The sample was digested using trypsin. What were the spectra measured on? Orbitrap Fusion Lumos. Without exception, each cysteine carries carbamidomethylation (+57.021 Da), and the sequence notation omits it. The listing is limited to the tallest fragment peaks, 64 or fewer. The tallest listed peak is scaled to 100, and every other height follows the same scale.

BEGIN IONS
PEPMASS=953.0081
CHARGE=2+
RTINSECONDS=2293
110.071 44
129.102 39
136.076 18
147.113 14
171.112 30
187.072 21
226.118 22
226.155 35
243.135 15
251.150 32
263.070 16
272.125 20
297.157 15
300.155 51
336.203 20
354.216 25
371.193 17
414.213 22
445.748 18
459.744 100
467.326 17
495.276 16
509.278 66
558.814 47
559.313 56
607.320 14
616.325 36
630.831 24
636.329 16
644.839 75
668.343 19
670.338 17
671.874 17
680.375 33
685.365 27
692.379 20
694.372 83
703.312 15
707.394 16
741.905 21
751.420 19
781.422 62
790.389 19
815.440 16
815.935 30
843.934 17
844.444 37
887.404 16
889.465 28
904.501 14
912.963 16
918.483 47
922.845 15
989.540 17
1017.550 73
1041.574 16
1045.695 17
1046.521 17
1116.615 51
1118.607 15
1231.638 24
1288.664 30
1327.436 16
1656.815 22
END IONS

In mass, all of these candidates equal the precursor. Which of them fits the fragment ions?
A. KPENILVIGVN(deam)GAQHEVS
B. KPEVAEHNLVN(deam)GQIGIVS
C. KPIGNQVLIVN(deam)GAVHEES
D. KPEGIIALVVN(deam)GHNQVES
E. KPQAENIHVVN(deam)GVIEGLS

E, which is KPQAENIHVVN(deam)GVIEGLS.

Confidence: 0.99
Explained peaks:
110.071,imm(H)
171.112,int GL
187.072,int EG
226.118,int PQ
226.155,b2
243.135,int IE
251.150,int IH
272.125,int VN(deam)G
297.157,int PQA
300.155,int IEG
336.203,b3-H2O
354.216,b3
371.193,int VVN(deam)G
509.278,b9^2+
558.814,b10^2+
559.313,b10^2+ isotope
607.320,b11-H2O^2+
616.325,b11^2+
636.329,b12-NH3^2+
644.839,b12^2+
668.343,b6
685.365,b13-H2O^2+
694.372,b13^2+
741.905,b14-H2O^2+
781.422,b7
815.440,b15^2+
815.935,b15^2+ isotope
843.934,b16^2+
918.483,b8
1017.550,b9
1116.615,b10
1231.638,b11
1288.664,b12